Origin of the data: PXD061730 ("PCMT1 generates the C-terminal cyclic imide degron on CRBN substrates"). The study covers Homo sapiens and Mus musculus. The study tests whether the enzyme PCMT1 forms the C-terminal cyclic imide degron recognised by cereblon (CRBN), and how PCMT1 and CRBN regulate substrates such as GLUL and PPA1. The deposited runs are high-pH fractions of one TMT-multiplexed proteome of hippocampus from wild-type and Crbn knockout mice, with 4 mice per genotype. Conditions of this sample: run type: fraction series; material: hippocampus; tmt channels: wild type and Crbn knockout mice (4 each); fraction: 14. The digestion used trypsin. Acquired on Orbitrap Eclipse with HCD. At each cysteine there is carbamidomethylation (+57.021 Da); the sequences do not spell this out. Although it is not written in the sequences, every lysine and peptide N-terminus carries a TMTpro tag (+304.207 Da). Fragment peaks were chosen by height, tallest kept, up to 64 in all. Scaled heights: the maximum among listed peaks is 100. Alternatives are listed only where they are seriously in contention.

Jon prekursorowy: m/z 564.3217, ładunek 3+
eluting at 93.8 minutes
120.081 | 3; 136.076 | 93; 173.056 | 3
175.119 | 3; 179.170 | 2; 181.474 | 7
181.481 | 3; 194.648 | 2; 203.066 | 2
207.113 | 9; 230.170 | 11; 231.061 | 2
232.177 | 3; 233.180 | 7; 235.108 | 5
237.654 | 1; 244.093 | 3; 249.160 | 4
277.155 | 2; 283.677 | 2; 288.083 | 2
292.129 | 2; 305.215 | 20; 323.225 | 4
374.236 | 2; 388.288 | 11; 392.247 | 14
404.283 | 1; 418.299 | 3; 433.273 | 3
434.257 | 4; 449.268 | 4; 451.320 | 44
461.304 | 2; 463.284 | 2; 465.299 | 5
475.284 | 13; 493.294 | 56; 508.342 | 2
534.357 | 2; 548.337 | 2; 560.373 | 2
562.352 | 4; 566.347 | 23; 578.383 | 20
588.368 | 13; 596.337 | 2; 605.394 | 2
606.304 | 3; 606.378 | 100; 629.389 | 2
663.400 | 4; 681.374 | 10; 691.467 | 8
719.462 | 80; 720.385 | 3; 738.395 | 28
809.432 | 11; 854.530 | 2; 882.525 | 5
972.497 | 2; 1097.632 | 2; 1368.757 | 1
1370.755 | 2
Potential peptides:
1. STILYAGN(deam)DK [confident]
Mods: deamidation on N8
Calculated mass: 1689.9434 Da
Precursor mass error: -0.1 ppm
Explained intensity: 85%
Bonds covered: 9 of 9
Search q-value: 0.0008
Precursor neutral mass: 1689.943 Da
Annotated peaks: b3 606.378; immonium Y 136.076; b4 719.462; b2 493.294; y1 451.320; y4 738.395; y2 566.347; a3 578.383; intact tag 305.215; b1 392.247; b2-H2O 475.284; b3-H2O 588.368; y5 809.432; y3 681.374; YA-CO internal 207.113; a4 691.467; a2 465.299; YA internal 235.108; b5 882.525; LY-CO internal 249.160; AGN(deam) internal 244.093; y4-H2O 720.385; GN(deam) internal 173.056; y6 972.497; a5 854.530; y2^2 283.677; LY internal 277.155; y2-H2O 548.337; N(deam)D-CO internal 203.066; GN(deam)D internal 288.083; YAG internal 292.129; N(deam)D internal 231.061